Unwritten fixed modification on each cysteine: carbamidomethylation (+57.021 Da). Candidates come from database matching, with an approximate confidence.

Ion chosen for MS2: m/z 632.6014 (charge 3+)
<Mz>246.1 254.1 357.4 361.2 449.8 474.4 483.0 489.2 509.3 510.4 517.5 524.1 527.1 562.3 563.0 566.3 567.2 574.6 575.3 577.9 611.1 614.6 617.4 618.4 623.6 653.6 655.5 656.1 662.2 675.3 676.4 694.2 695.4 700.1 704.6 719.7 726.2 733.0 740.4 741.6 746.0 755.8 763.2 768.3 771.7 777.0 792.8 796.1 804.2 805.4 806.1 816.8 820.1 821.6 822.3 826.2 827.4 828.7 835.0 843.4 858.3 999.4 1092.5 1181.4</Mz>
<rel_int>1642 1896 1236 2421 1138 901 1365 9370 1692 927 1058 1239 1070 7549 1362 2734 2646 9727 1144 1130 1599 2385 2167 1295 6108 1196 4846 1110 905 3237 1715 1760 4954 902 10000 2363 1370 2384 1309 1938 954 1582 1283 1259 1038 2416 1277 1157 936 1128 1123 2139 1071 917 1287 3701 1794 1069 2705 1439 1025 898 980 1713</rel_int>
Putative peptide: RPGVVWS(ph)DDEGEGADAR
How sure: firm, 99%
Not ruled out: none in contention
Modified residues: phosphorylation on S7
Formula: C75H115N24O32P
Calculated mass: 1894.7847 Da
Matched intensity: 47%
Measured neutral mass: 1894.782 Da
Assigned peaks: 246.1 [y2], 254.1 [b2], 361.2 [y3], 489.2 [y5], 509.3 [b5], 562.3 [b10-H3PO4++], 655.5 [b12-H3PO4++], 675.3 [y7], 676.4 [y7 isotope], 694.2 [y12++], 695.4 [b6], 704.6 [b12++], 733.0 [b13++], 768.3 [b14++], 777.0 [b15-H3PO4++], 804.2 [y8], 816.8 [b15-H2O++], 822.3 [y15++], 826.2 [b15++], 1092.5 [b9]

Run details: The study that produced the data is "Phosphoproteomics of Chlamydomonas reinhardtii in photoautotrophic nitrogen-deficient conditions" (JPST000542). Phosphopeptide-enriched digests of Chlamydomonas cells analysed by LC-MS/MS on an LTQ Orbitrap. Conditions of this sample: organism: Chlamydomonas reinhardtii; material: cells; genotype: wild type; medium: photoautotrophic, nitrogen-deficient, air with 5% CO2. The proteins underwent trypsin digestion. The peptides were measured on LTQ Orbitrap. Low-resolution MS/MS; allow 0.5 m/z on fragment masses.